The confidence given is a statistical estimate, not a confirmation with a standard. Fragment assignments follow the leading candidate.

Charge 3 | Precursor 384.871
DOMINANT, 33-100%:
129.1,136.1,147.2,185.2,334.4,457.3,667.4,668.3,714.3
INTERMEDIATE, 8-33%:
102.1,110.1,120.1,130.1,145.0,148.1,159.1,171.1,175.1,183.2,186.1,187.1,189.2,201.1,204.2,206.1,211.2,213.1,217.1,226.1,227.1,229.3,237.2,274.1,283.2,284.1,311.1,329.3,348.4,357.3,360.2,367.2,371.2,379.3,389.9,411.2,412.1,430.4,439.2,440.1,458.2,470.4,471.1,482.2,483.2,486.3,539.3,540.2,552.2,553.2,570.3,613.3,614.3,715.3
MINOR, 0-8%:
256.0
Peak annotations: 175.1 [y1 +R], 274.1 [y2 +V], 411.2 [y3 +H], 482.2 [y4 +A], 613.3 [y5 +M], 714.3 [y6 +T], 256.0 [y2-H2O], 439.2 [b3 or y7 2+], 110.1 [Imm-H], 120.1 [Imm-F], 136.1 [Imm-Y], 483.2 [y4 isotope], 614.3 [y5 isotope], 715.3 [y6 isotope]
Interpretation: KFYTMAHVR
Assignment confidence: 0.99
Mods: none
Explained intensity: 24%
Bond coverage: 6 of 8
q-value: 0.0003

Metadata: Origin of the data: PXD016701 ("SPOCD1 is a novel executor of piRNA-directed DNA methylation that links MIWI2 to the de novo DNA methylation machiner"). This one is from Mus musculus. Sample conditions: material: foetal testis; time: embryonic day 16.5; genotype: Spocd1 HA-tagged (Spocd1HA/+); treatment: benzonase; extract: anti-HA immunoprecipitation. Protease for the digest: trypsin. Fragment spectra were generated by HCD and measured on Orbitrap Fusion Lumos. MS2 resolution: low (0.5 m/z tolerance).